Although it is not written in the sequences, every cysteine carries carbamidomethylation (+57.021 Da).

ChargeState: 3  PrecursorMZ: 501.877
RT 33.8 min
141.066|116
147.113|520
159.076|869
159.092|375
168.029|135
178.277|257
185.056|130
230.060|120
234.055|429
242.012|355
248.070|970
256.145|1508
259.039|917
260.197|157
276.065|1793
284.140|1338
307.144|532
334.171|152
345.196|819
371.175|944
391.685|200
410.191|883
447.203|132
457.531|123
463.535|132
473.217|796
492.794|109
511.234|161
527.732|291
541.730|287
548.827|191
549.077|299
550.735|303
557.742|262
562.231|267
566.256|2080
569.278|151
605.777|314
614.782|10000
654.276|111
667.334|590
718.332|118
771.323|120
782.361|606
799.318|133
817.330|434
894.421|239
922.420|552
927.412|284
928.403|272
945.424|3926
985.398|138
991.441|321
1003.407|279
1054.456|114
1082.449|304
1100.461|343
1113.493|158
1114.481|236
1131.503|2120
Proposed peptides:
- DCPWYDRGFCK [secure]
Chemical formula: C66H90N18O19S2
Explained intensity: 75%
Cleavages seen: 9 of 10
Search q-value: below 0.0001
Observed mass: 1502.609 Da
Order taken from the database: G8-F9
Matched peaks:
| m/z | ion |
|---|---|
| 147.113 | y1 |
| 307.144 | y2 |
| 511.234 | y4 |
| 667.334 | y5 |
| 334.171 | y5^2 |
| 782.361 | y6 |
| 391.685 | y6^2 |
| 945.424 | y7 |
| 473.217 | y7^2 |
| 1131.503 | y8 |
| 566.256 | y8^2 |
| 614.782 | y9^2 |
| 410.191 | y9^3 |
| 463.535 | y10^3 |
| 276.065 | b2 |
| 927.412 | y7-H2O |
| 928.403 | y7-NH3 |
| 1113.493 | y8-H2O |
| 1114.481 | y8-NH3 |
| 557.742 | y8-NH3^2 |
| 605.777 | y9-H2O^2 |
| 248.070 | a2 |
| 256.145 | internal PW-CO |
| 284.140 | internal PW |
| 447.203 | internal PWY |
| 562.231 | internal PWYD |
| 718.332 | internal PWYDR |
| 159.092 | immonium W |

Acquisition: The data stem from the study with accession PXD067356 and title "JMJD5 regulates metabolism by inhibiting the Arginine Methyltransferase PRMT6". Species listed for the study: Homo sapiens and Mus musculus. Enzyme: trypsin. Acquired on Orbitrap Fusion Lumos with HCD.